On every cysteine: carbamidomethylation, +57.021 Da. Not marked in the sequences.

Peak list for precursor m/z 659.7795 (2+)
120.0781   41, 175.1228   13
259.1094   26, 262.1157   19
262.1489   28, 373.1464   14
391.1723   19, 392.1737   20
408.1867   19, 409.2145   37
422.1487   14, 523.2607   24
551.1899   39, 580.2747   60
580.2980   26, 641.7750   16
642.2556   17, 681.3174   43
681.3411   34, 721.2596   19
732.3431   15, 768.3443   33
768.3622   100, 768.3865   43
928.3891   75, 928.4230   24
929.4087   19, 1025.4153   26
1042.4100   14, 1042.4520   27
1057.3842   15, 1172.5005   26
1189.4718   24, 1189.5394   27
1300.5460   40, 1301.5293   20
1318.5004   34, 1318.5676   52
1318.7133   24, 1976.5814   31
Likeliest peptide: [+42.0106]-SFNCSTGNFSR (very high)
Precursor mass error: +2.8 ppm; Intensity explained: 52%; Bonds covered: 8 of 10
Peak assignments:
- 262.1489: y2
- 409.2145: y3
- 523.2607: y4
- 580.2747: y5
- 681.3411: y6
- 768.3622: y7
- 928.3891: y8
- 1042.4520: y9
- 551.1899: b4
- 1057.3842: b9
- 1025.4153: y9-NH3
- 1172.5005: y10-NH3
- 259.1094: b2-H2O
- 373.1464: b3-H2O
- 721.2596: b6-H2O
- 262.1157: internal FN
- 422.1487: internal FNC
- 120.0781: immonium F

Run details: Digestion of the proteins employed trypsin. The instrument in this experiment was TripleTOF 5600.